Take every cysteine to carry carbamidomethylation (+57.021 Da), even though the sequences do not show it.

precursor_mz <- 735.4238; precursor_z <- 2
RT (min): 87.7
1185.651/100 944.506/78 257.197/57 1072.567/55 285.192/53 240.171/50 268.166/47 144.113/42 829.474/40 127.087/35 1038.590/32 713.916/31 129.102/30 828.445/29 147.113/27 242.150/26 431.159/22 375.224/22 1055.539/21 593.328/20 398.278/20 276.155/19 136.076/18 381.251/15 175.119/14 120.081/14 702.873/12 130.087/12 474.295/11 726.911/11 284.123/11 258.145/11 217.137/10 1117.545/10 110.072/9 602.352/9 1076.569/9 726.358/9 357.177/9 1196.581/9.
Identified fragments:
129.102 → y1-H2O+
130.087 → y1-NH3+
144.113 → a1+
147.113 → y1+
242.150 → internal-LQ
257.197 → a2+
258.145 → y2-H2O+
268.166 → b2-NH3+
276.155 → y2+
285.192 → b2+
357.177 → internal-LQD
375.224 → y3+
381.251 → b3-NH3+
398.278 → b3+
474.295 → y4+
593.328 → y11++
602.352 → y5+
726.911 → parent-NH3++
829.474 → y8+
944.506 → y9+
1055.539 → y10-NH3+
1072.567 → y10+
1185.651 → y11+
Best candidate: [Carbamyl]-KILQDGGLQVVEK (95%)
Calculated monoisotopic mass: 1468.8249 Da
From protein: D-3-phosphoglycerate dehydrogenase (PHGDH, O43175)
Position in protein: 21-33
Precursor neutral mass: 1468.833 Da
Order not fixed by the main ion series: K1-I2, G6-L8

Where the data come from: Sample from Homo sapiens. Sample details: material: glioblastoma cell line cells. Peptide fragmentation: HCD.